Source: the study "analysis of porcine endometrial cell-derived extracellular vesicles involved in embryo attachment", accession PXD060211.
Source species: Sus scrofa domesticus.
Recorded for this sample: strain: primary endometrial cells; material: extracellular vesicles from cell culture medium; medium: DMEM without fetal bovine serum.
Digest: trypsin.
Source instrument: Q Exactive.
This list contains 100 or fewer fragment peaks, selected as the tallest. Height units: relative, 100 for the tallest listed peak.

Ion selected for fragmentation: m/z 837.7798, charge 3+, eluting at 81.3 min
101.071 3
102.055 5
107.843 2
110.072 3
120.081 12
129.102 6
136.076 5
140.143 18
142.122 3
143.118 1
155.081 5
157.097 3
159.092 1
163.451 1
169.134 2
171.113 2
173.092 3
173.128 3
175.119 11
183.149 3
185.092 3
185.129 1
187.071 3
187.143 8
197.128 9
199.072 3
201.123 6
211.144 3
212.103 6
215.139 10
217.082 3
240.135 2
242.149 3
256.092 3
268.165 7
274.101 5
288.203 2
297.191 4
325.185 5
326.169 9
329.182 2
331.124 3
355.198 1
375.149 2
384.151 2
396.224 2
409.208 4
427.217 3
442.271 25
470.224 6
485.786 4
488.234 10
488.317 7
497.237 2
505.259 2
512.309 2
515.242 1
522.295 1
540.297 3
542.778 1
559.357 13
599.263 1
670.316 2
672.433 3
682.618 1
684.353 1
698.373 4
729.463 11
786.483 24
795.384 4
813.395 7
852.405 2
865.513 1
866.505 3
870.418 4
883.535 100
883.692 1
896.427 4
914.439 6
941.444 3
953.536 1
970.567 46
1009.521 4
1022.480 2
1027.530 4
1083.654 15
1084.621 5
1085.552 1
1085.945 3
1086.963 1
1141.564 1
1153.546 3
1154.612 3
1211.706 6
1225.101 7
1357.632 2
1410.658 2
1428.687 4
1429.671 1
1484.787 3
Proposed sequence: LTASDPLDTLGSEGALSPGGLASLLR - 0.99
PTMs: none | Formula: C108H183N29O39 | Mass error: -2.1 ppm | Matched intensity: 79% | Order not fixed by the main ion series: L1-T2, A3-D5, P6-L7, G11-E13, S23-L24
Fragment ions: y1 +R at 175.119, y2 +L at 288.203, y4 +SL at 488.317, y5 +A at 559.357, y6 +L at 672.433, y7 +G at 729.463, y8 +G at 786.483, y9 +P at 883.535, y9²⁺ at 442.271, y10 +S at 970.567, y10²⁺ at 485.786, y11 +L at 1083.654, y13 +GA at 1211.706, y16 +GSE at 1484.787, b2 +LT at 215.139, b5 +ASD at 488.234, b7 +PL at 698.373, b8 +D at 813.395, b9 +T at 914.439, b10 +L at 1027.530, b14 at 1357.632, b15 +A at 1428.687, y9-H2O at 865.513, y9-NH3 at 866.505, y10-NH3 at 953.536, b2-H2O at 197.128, b3-H2O at 268.165, b4-H2O at 355.198, b5-H2O at 470.224, b8-H2O at 795.384, b9-H2O at 896.427, b10-H2O at 1009.521, b15-H2O at 1410.658, a2 at 187.143, internal LG-CO at 143.118, internal PG at 155.081, internal SP-CO at 157.097, internal LG at 171.113, internal TA at 173.092, internal LS-CO at 173.128, internal PL-CO at 183.149, internal SP at 185.092, internal AL at 185.129, internal EG at 187.071, internal DT-H2O at 199.072, internal LS at 201.123, internal PL at 211.144, internal PGG at 212.103, internal DT at 217.082, internal GAL at 242.149, internal ASD-H2O at 256.092, internal ASD at 274.101, internal PGGL at 325.185, internal DPL at 326.169, internal GALS at 329.182, internal GSEG at 331.124, internal TASD at 375.149, internal PGGLA at 396.224, internal PLDT at 427.217, Imm-E at 102.055